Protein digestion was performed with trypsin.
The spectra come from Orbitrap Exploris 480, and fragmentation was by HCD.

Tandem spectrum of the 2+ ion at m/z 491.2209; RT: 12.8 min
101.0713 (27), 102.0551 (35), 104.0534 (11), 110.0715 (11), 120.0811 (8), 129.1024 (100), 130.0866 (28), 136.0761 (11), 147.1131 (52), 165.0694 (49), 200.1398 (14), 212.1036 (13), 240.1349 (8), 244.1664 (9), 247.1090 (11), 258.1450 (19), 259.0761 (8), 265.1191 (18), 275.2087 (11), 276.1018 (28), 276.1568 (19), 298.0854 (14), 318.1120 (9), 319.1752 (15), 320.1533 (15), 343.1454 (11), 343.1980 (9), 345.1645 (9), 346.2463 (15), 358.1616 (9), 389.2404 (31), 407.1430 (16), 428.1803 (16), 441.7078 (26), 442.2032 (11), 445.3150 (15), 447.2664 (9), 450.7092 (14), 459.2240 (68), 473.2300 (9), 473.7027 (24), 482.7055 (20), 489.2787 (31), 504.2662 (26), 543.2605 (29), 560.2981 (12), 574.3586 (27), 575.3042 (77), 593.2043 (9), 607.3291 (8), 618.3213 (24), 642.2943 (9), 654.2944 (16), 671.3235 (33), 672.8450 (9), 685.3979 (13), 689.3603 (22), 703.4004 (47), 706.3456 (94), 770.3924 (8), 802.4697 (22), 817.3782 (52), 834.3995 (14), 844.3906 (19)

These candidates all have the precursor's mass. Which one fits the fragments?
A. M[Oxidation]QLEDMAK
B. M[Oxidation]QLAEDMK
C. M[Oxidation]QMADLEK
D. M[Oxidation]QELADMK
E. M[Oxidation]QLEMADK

C

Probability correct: 90%
Fragment annotation: 147.1131 is y1, 276.1568 is y2, 389.2404 is y3, 504.2662 is y4, 575.3042 is y5, 706.3456 is y6, 834.3995 is y7, 276.1018 is b2, 407.1430 is b3, 593.2043 is b5, 129.1024 is y1-H2O, 130.0866 is y1-NH3, 258.1450 is y2-H2O, 345.1645 is y6-NH3 2+, 817.3782 is y7-NH3, 212.1036 is b2-CH4SO, 259.0761 is b2-NH3, 343.1454 is b3-CH4SO, 642.2943 is b6-CH4SO, 459.2240 is precursor-CH4SO 2+, 482.7055 is precursor-NH3 2+, 318.1120 is internal-MAD, 358.1616 is internal-DLE, 101.0713 is imm(Q), 102.0551 is imm(E), 104.0534 is imm(M)
Looks chimeric with: EYAEGISGR, 2+, precursor 491.24. Ions: 319.1752 is y3, 489.2787 is y5, 618.3213 is y6, 689.3603 is y7